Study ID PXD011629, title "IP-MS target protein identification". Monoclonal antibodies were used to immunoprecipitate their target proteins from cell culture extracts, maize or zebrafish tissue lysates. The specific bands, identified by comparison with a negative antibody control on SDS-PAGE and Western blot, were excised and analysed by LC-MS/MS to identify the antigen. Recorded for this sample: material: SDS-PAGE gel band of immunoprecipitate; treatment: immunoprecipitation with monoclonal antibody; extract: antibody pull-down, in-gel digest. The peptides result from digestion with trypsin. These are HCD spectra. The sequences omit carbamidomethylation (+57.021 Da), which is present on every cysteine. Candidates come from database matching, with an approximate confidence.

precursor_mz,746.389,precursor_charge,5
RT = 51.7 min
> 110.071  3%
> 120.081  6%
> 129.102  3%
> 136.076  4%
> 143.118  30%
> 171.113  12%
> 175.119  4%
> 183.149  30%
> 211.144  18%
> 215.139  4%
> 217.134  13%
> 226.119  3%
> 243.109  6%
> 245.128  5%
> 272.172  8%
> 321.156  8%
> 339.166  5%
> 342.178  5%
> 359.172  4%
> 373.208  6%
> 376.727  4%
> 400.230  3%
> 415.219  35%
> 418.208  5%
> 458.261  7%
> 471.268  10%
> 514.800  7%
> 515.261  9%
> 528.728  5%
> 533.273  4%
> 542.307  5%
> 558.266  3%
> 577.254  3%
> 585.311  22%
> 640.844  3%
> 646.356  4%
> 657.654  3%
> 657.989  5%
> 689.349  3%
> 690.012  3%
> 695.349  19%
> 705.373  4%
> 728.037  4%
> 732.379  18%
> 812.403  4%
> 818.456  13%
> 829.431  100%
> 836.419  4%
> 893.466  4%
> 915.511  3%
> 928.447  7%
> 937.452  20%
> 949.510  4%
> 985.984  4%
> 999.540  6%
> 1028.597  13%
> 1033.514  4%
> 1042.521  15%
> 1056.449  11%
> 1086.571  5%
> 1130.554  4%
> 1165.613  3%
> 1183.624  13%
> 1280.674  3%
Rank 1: AVPIPPHPIYIPPSM(ox)M(ox)EHTLPPPPSGLPFNAQPR
Estimated confidence: good
PTMs: oxidation on M15 and oxidation on M16 | Chemical formula: C173H263N43O45S2 | Calculated mass: 3726.9055 Da | Cleavages seen: 12 of 33 | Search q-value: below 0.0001 | Protein match: U2 snRNP-associated SURP motif-containing protein (U2SURP, O15042) | Location: 355-388 | Taxon: Homo sapiens | Measured neutral mass: 3726.909 Da
Fragment annotation: 110.071 = Imm-H | 120.081 = Imm-F | 136.076 = Imm-Y | 143.118 = a2 | 171.113 = b2 | 175.119 = y1 | 183.149 = internal PI-CO | 211.144 = internal PI | 215.139 = internal TL | 217.134 = internal PF-CO | 226.119 = internal QP | 245.128 = internal PF | 272.172 = y2 | 339.166 = internal PPSG | 359.172 = internal PFN | 400.230 = y3 | 415.219 = y7++ | 471.268 = y4 | 533.273 = internal PPPPSG | 542.307 = internal PIPPH | 558.266 = internal PFNAQ | 585.311 = y5 | 640.844 = y12++ | 705.373 = internal PPHPIY | 732.379 = y6 | 812.403 = y7-NH3 | 829.431 = y7 | 999.540 = y9 | 1042.521 = y19-H2O++ | 1086.571 = y10 | 1165.613 = y11-H2O | 1183.624 = y11 | 1280.674 = y12